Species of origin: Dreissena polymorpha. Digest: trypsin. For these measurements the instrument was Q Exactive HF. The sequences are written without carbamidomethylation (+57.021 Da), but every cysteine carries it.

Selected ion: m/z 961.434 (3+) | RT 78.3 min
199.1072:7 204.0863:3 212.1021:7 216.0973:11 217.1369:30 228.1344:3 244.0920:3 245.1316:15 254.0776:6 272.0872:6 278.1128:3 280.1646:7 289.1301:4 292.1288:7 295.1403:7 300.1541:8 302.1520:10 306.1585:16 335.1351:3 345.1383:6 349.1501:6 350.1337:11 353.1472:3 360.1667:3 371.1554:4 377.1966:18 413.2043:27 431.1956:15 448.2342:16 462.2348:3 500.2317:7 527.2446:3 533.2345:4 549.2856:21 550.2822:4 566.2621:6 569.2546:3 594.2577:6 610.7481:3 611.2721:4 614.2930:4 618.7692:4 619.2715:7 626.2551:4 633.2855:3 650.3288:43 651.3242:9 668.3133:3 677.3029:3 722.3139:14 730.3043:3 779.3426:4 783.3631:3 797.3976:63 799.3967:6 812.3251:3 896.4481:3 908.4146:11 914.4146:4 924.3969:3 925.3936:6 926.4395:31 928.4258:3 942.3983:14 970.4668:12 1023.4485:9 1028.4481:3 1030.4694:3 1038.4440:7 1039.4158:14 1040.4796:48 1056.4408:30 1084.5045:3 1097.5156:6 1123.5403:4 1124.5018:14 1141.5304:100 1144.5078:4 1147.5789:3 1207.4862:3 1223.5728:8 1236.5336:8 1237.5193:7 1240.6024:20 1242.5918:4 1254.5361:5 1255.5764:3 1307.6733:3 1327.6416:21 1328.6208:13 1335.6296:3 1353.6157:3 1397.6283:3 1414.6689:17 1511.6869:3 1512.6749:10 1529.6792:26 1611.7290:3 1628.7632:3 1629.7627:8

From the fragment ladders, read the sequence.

A neutral mass of 2881.280 Da follows from the precursor at m/z 961.434 with charge 3+.

With water plus a proton (19.018) as the starting point, the y ladder from the C-terminus reads:
y2 306.1585: +287.1407 = a gap (could be M + R, or T + W, in either order)
y3 377.1966: +71.0381 = A
y4 448.2342: +71.0376 = A
y5 549.2856: +101.0514 = T
y6 650.3288: +101.0432 = T
y7 797.3976: +147.0688 = F
y8 926.4395: +129.0419 = E
y9 1040.4796: +114.0401 = N
y10 1141.5304: +101.0508 = T
y11 1240.6024: +99.0720 = V
y12 1327.6416: +87.0392 = S
y13 1414.6689: +87.0273 = S
y14 1529.6792: +115.0103 = D
y15 1628.7632: +99.0840 = V
Difference between MH+ and the last y ion: 1253.52 = a stretch that the mass alone does not identify

b fragments, read from the N-terminus, starting with one proton (1.007):
b2 245.1316: +244.1243 = a gap (could be F + P, or L/I + M, in either order)
b3 302.1520: +57.0204 = G
b4 431.1956: +129.0436 = E
b5 594.2577: +163.0621 = Y
b6 722.3139: +128.0562 = Q
b7 779.3426: +57.0287 = G
b8 942.3983: +163.0557 = Y
b9 1056.4408: +114.0425 = N
b11 1254.5361: +198.0953 = a gap (could be P + T, in either order)
b12 1353.6157: +99.0796 = V

So far the sequence reads {244.1243}GEYQGYN{198.0953}VDSSVTNEFTTAA{287.1407}, with masses in place of the unread parts.

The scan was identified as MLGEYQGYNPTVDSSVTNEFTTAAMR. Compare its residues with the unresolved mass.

Gap 244.1243 -> ML (244.125)
Gap 198.0953 -> PT (198.100)
Gap 287.1407 -> MR (287.142)
Whole peptide: calculated 2881.290 Da, measured 2881.280.

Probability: 99%
Explained peaks: internal PT (199.1072) | internal NP (212.1021) | internal TN (216.0973) | a(2) (217.1369) | internal NE (244.0920) | b(2) (245.1316) | internal YN (278.1128) | y(2)-NH3 (289.1301) | internal YQ (292.1288) | internal LGE (300.1541) | b(3) (302.1520) | y(2) (306.1585) | internal GYN (335.1351) | internal TNE (345.1383) | internal YQG (349.1501) | internal GEY (350.1337) | y(3)-NH3 (360.1667) | y(3) (377.1966) | internal PTVD (413.2043) | b(4) (431.1956) | y(4) (448.2342) | internal PTVDS (500.2317) | y(5) (549.2856) | a(5) (566.2621) | b(5) (594.2577) | y(6) (650.3288) | b(6) (722.3139) | b(7) (779.3426) | y(7) (797.3976) | y(8)-H2O (908.4146) | b(8)-H2O (924.3969) | y(8) (926.4395) | b(8) (942.3983) | y(9)-NH3 (1023.4485) | a(9) (1028.4481) | b(9)-H2O (1038.4440) | b(9)-NH3 (1039.4158) | y(9) (1040.4796) | b(9) (1056.4408) | y(10)-H2O (1123.5403) | y(10)-NH3 (1124.5018) | y(10) (1141.5304) | y(11)-NH3 (1223.5728) | b(11)-H2O (1236.5336) | b(11)-NH3 (1237.5193) | y(11) (1240.6024) | b(11) (1254.5361) | y(12) (1327.6416) | b(12) (1353.6157) | y(13)-NH3 (1397.6283) | y(13) (1414.6689) | y(14)-H2O (1511.6869) | y(14)-NH3 (1512.6749) | y(14) (1529.6792) | y(15)-NH3 (1611.7290) | y(15) (1628.7632)